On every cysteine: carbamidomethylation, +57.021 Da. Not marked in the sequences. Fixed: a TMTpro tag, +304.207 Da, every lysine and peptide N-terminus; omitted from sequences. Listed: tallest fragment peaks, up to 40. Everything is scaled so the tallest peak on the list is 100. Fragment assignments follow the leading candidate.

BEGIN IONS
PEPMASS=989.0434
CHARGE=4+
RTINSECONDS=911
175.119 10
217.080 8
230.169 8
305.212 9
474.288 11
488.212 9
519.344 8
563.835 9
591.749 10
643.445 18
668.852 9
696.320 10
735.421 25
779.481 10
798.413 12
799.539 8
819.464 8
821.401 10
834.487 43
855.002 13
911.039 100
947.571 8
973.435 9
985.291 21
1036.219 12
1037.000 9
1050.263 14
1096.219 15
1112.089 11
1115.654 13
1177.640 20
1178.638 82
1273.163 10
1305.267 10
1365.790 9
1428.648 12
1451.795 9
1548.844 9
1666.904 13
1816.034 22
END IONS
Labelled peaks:
- y1+, 175.119
- y10+, 1365.790
- y13+, 1666.904
- b2+, 519.344
- b4+, 735.421
- b5+, 834.487
- b6+, 947.571
- y12-NH3+, 1548.844
- cleaved tag, 305.212
Call: TITDVINIGIGGSDLGPLM[Oxidation]VTEALKPYSSGGPR
Conf.: 60%
Lower-ranked matches: -

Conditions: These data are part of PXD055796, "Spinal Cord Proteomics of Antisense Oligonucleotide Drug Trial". Sample source (organism): Homo sapiens. The sample: run type: fraction series; material: spinal cord tissue; extract: high-pH reversed-phase peptide fraction; fraction: 28. Protease for the digest: trypsin. Fragmentation by HCD; spectra measured on Orbitrap Astral.